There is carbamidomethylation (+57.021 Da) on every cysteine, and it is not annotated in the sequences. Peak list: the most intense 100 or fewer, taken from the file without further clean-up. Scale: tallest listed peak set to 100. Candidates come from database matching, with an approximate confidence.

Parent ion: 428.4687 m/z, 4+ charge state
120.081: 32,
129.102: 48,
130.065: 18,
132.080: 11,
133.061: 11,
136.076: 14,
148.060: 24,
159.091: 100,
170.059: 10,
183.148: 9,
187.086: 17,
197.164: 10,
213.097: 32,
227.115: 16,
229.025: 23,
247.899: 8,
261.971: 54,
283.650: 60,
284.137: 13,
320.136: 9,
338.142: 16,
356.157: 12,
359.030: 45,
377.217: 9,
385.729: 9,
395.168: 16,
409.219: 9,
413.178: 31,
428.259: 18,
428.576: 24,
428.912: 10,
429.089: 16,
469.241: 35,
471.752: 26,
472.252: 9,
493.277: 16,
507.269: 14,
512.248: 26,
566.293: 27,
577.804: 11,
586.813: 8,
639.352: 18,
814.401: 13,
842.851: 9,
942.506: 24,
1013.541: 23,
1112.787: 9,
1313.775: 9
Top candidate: KIVRASN(deam)GDAWVEAHG 85%
Modifications: deamidation on N7; Molecular formula: C74H115N23O24; Bonds covered: 7 of 15; Source protein: Stress-70 protein, mitochondrial (HSPA9, P38646); Protein positions: 143-158; Organism: Homo sapiens; Residues the ladder does not order: K1-N7, G8-D9, H15-G16
Explained peaks: 213.097 = y2, 284.137 = y3, 413.178 = y4, 512.248 = y5, 385.729 = b7++, 942.506 = b9, 471.752 = b9++, 1013.541 = b10, 507.269 = b10++, 395.168 = y4-H2O, 377.217 = b7-NH3++, 159.091 = imm. W, 472.252 = b9++ 13C

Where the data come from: Sample origin: Homo sapiens. Conditions of this sample: material: frontal cortex; clinical group: Alzheimer's disease. For digestion, Lys-N was used. Instrument used: Orbitrap Eclipse. Fragmentation used: HCD.